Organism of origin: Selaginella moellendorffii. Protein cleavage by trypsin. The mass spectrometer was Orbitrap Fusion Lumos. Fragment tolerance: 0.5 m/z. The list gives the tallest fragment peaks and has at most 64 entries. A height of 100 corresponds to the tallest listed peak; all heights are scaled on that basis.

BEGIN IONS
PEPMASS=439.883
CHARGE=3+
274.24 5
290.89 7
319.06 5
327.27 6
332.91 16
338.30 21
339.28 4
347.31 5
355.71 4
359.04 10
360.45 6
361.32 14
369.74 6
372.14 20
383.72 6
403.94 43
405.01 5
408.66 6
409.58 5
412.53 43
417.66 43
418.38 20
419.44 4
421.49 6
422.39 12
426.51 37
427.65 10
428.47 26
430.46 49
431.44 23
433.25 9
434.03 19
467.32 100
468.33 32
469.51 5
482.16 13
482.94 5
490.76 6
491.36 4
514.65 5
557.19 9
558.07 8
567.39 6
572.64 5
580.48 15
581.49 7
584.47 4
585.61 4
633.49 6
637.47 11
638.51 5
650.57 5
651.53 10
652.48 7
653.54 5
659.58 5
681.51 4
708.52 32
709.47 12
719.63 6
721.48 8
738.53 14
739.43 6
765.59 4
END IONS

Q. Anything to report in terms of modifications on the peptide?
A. Negative.

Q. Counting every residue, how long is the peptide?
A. Length: 11 residues.

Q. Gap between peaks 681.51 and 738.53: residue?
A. The gap is 57.02, which matches glycine (G), residue mass 57.02.

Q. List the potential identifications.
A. SVHGWNGLEYR, 99%

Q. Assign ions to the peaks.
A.
mz,ion
467.32,y3
426.51,b8^2
468.33,y3 iso1
338.30,y2
434.03,precursor-18^3
580.48,y4
738.53,b7
637.47,y5
581.49,y4 iso1
739.43,b7 iso1
567.39,b5
638.51,y5 iso1
681.51,b6